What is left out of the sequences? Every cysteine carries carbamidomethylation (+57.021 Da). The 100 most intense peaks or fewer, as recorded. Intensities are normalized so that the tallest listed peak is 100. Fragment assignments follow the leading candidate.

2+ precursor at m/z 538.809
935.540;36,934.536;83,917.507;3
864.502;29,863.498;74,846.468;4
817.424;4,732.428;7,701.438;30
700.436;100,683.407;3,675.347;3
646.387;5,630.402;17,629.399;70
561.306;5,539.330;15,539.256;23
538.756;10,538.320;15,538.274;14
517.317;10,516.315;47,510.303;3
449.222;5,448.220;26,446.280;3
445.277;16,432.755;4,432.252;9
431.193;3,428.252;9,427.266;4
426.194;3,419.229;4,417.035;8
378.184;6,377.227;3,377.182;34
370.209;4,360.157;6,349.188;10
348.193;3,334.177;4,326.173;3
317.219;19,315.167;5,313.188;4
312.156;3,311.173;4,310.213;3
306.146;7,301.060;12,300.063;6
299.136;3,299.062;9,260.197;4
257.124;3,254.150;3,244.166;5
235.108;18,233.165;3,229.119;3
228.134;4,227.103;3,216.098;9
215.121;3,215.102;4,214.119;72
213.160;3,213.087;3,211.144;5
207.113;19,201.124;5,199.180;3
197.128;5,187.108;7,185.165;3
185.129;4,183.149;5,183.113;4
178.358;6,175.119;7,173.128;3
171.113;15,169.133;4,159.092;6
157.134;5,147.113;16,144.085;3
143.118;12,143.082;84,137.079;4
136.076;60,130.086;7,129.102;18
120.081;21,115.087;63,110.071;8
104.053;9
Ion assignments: 147.113: y(1) +K; 260.197: y(2) +L; 317.219: y(3) +G; 445.277: y(4) +Q; 516.315: y(5) +A; 629.399: y(6) +L; 700.436: y(7) +A; 863.498: y(8) +Y; 432.252: y(8) 2+; 934.536: y(9) +A; 143.082: b(1) +[Carbamyl]-V; 214.119: b(2) +A; 377.182: b(3) +Y; 448.220: b(4) +A; 561.306: b(5) +L; 817.424: b(8) +AQG; 129.102: y(1)-H2O; 130.086: y(1)-NH3; 427.266: y(4)-H2O; 428.252: y(4)-NH3; 683.407: y(7)-NH3; 846.468: y(8)-NH3; 917.507: y(9)-NH3; 115.087: a(1); 349.188: a(3); 143.118: int. GL-CO; 157.134: int. AL-CO; 171.113: int. GL; 185.129: int. AL; 207.113: int. AY-CO; 235.108: int. AY; 257.124: int. AQG; 306.146: int. AYA; 313.188: int. LAQ; 348.193: int. YAL; 370.209: int. LAQG; 419.229: int. AYAL; 136.076: imm Y; 137.079: imm Y isotope; 144.085: b(1) isotope; 215.121: b(2) isotope; 378.184: b(3) isotope; 432.755: y(8) 2+ isotope; 446.280: y(4) isotope; 449.222: b(4) isotope; 517.317: y(5) isotope; 630.402: y(6) isotope; 701.438: y(7) isotope; 864.502: y(8) isotope; 935.540: y(9) isotope
Possible identities: {"[Carbamyl]-VAYALAQGLK": "leaning, 80%"}

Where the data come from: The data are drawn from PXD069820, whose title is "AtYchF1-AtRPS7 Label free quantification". The sample comes from Arabidopsis thaliana. Conditions of this sample: material: whole seedlings; time: 11 days old. Proteins were proteolysed with trypsin. Instrument: Orbitrap Fusion Lumos; fragmentation: HCD.